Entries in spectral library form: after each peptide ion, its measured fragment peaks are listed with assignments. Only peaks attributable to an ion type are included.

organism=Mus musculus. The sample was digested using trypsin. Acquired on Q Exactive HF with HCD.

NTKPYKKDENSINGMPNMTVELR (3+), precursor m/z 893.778
959.50 <1.00> (y8)
1261.60 <0.35> (y11)
1201.58 <0.24> (b10-NH3)
1147.56 <0.19> (y10)
860.92 <0.15> (b15++)
1168.58 <0.13> (y20++)
862.44 <0.12> (y7)
795.41 <0.10> (b14++)
480.25 <0.09> (y8++)
288.20 <0.09> (y2)
216.10 <0.07> (b2)
766.90 <0.07> (b13++)
852.41 <0.07> (b15-NH3++)
188.10 <0.06> (a2)
1090.54 <0.06> (y9)
748.40 <0.06> (y6)
709.86 <0.06> (b12++)
844.41 <0.06> (y15-NH3++)
966.46 <0.06> (b17++)
1374.67 <0.05> (y12)
326.18 <0.05> (b3-H2O)
1160.55 <0.05> (y20-NH3++ isotope)
617.35 <0.05> (y5)
1720.80 <0.04> (b15)
230.15 <0.04> (internal-TK)
888.10 <0.04> (p-NH3+++)
228.13 <0.04> (internal-IN)
257.20 <0.04> (internal-KK)
292.16 <0.04> (internal-YK)
516.31 <0.04> (y4)
244.13 <0.03> (internal-KD)
1200.60 <0.03> (b10-H2O)
327.16 <0.03> (b3-NH3)
1086.55 <0.03> (b9-H2O)
1160.06 <0.03> (y20-NH3++)
942.47 <0.03> (y8-NH3)
851.91 <0.03> (b15-H2O++)
Estimated confidence: 99%

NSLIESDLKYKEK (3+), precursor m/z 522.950
129.10 <1.00> (y1-H2O)
626.84 <0.58> (y10++)
1010.56 <0.40> (y8)
570.30 <0.40> (y9++)
1139.59 <0.39> (y9)
147.11 <0.38> (y1)
174.09 <0.38> (a2)
567.31 <0.35> (y4)
561.29 <0.34> (y9-H2O++)
202.08 <0.29> (b2)
505.78 <0.24> (y8++)
315.17 <0.23> (b3)
130.09 <0.22> (y1-NH3)
404.75 <0.21> (y6++)
695.41 <0.21> (y5)
683.38 <0.20> (y11++)
808.49 <0.17> (y6)
276.15 <0.14> (y2)
298.14 <0.13> (b3-NH3)
297.16 <0.13> (b3-H2O)
923.52 <0.12> (y7)
258.14 <0.12> (y2-H2O)
726.90 <0.10> (y12++)
445.19 <0.09> (internal-IESD)
136.08 <0.08> (imm(Y))
549.30 <0.08> (y4-H2O)
496.78 <0.08> (y8-H2O++)
396.24 <0.08> (y6-NH3++)
184.07 <0.07> (b2-H2O)
332.11 <0.07> (internal-ESD)
Estimated confidence: 99%

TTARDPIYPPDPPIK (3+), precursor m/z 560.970
454.30 <1.00> (y4)
755.40 <0.68> (b7)
136.08 <0.67> (imm(Y))
763.43 <0.61> (y7)
727.41 <0.33> (a7)
382.22 <0.30> (y7++)
918.47 <0.30> (b8)
890.47 <0.26> (a8)
129.10 <0.25> (y1-H2O)
666.38 <0.21> (y6)
310.14 <0.18> (internal-PPD)
642.32 <0.18> (b6)
545.27 <0.14> (b5)
147.11 <0.12> (y1)
233.13 <0.10> (internal-YP-CO)
130.09 <0.09> (y1-NH3)
436.29 <0.07> (y4-H2O)
333.69 <0.06> (y6++)
203.10 <0.06> (b2)
357.25 <0.06> (y3)
261.12 <0.06> (internal-YP)
617.33 <0.05> (y11-H2O++)
321.67 <0.05> (b6++)
407.19 <0.05> (internal-PPDP)
308.20 <0.04> (internal-PPI)
430.24 <0.04> (b4)
745.42 <0.03> (y7-H2O)
195.11 <0.03> (internal-PP)
213.09 <0.03> (internal-DP)
378.20 <0.03> (b7++)
343.17 <0.02> (internal-ARD)
489.23 <0.02> (internal-DPIY)
Estimated confidence: 99%

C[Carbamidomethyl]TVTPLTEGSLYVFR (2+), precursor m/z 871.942
1281.68 <1.00> (y11)
343.14 <0.23> (b3-H2O)
1382.73 <0.23> (y12)
262.09 <0.19> (b2)
1071.55 <0.19> (y9)
244.07 <0.18> (b2-H2O)
361.15 <0.15> (b3)
841.45 <0.13> (y7)
970.50 <0.11> (y8)
462.20 <0.10> (b4)
1481.80 <0.08> (y13)
234.09 <0.08> (a2)
201.12 <0.08> (internal-TV)
444.19 <0.07> (b4-H2O)
136.08 <0.07> (imm(Y))
133.04 <0.06> (a1)
1184.63 <0.06> (y10)
641.35 <0.04> (y11++)
183.15 <0.04> (internal-PL-CO)
175.12 <0.04> (y1)
322.19 <0.04> (y2)
584.32 <0.03> (y4)
211.14 <0.03> (internal-PL)
1263.67 <0.03> (y11-H2O)
312.19 <0.03> (internal-TPL)
421.26 <0.03> (y3)
632.34 <0.03> (y11-H2O++)
120.08 <0.02> (imm(F))
691.87 <0.02> (y12++)
784.43 <0.02> (y6)
173.13 <0.02> (internal-TV-CO)
434.21 <0.02> (a4)
333.16 <0.02> (a3)
1364.72 <0.02> (y12-H2O)
697.40 <0.02> (y5)
302.17 <0.01> (internal-TVT)
215.14 <0.01> (internal-LT)
294.18 <0.01> (internal-TPL-H2O)
284.16 <0.01> (internal-TVT-H2O)
732.40 <0.01> (y13-H2O++)
441.23 <0.01> (internal-PLTE)
183.11 <0.01> (internal-TV-H2O)
Estimated confidence: 99%

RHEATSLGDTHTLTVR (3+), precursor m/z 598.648
589.37 <1.00> (y5)
967.46 <0.84> (b9)
592.64 <0.43> (p-H2O+++)
175.12 <0.36> (y1)
726.43 <0.34> (y6)
488.32 <0.33> (y4)
363.72 <0.32> (y6++)
414.24 <0.31> (y7++)
999.51 <0.31> (y9)
354.71 <0.29> (y6-H2O++)
1068.50 <0.27> (b10)
682.33 <0.26> (b6)
239.11 <0.24> (b4-NH3++)
1050.50 <0.22> (b10-H2O)
827.47 <0.18> (y7)
664.31 <0.17> (b6-H2O)
405.23 <0.17> (y7-H2O++)
332.66 <0.15> (b6-H2O++)
950.43 <0.13> (b9-NH3)
852.43 <0.11> (b8)
942.51 <0.10> (y8)
500.27 <0.10> (y9++)
484.23 <0.10> (b9++)
654.32 <0.10> (b12++ isotope)
341.67 <0.09> (b6++)
644.81 <0.09> (b12-H2O++)
215.14 <0.08> (internal-TL)
653.81 <0.08> (b12++)
157.11 <0.08> (y1-H2O)
795.41 <0.08> (b7)
595.29 <0.08> (b5)
603.28 <0.08> (b11++)
158.09 <0.08> (y1-NH3)
423.21 <0.07> (b3)
375.24 <0.07> (y3)
494.25 <0.07> (b4)
751.86 <0.06> (b14-H2O++)
556.81 <0.06> (y10++)
274.19 <0.06> (y2)
258.14 <0.06> (internal-SLG)
594.28 <0.06> (b11-H2O++)
247.63 <0.06> (b4++)
267.11 <0.05> (internal-HE)
Estimated confidence: 99%